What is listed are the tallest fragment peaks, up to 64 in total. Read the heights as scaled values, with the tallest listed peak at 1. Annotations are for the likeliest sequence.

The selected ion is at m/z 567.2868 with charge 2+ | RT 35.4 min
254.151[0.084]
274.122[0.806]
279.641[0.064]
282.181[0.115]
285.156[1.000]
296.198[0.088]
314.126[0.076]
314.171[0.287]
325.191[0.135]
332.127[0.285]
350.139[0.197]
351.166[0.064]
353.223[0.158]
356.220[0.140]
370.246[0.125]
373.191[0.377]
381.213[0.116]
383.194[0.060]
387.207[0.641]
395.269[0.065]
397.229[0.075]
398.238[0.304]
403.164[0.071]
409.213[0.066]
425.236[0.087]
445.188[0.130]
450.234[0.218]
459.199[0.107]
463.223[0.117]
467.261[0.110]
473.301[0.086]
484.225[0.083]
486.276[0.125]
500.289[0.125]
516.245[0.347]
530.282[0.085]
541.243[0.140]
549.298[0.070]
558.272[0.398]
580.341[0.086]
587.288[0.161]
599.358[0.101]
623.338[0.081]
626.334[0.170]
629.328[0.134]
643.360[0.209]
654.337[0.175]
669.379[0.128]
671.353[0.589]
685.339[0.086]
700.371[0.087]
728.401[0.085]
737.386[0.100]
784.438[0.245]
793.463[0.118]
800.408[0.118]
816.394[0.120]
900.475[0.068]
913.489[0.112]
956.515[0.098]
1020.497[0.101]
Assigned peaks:
  285.156 b3
  314.171 internal IEA
  332.127 y3-H2O
  350.139 y3
  356.220 internal IIE
  370.246 a4
  373.191 internal VLC(cam)
  381.213 b4-NH3
  387.207 internal LC(cam)I
  398.238 b4
  463.223 y4
  486.276 internal VLC(cam)I
  500.289 internal LC(cam)II
  541.243 b5-NH3
  558.272 b5
  643.360 a6
  671.353 b6
  784.438 b7
  913.489 b8
Best hit: GQVLC(cam)IIEAM, firm
Elemental formula: C48H84N12O15S2; Precursor mass error: -2.6 ppm; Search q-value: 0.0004; Neutral mass: 1132.559 Da; Residues whose order the peaks leave open: G1-V3, A9-M10

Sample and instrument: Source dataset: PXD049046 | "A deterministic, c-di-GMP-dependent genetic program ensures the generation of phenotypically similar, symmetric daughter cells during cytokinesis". Origin (species): Myxococcus xanthus. Experimental condition: material: cells; treatment: biotin 100 µM and cephalexin 35 µg/ml; time: 4 h; medium: 1% CTT liquid medium; extract: streptavidin enrichment of biotinylated proteins, on-bead tryptic digest. Peptides were generated by digestion with trypsin. Instrument = Orbitrap Exploris 480; fragmentation = HCD.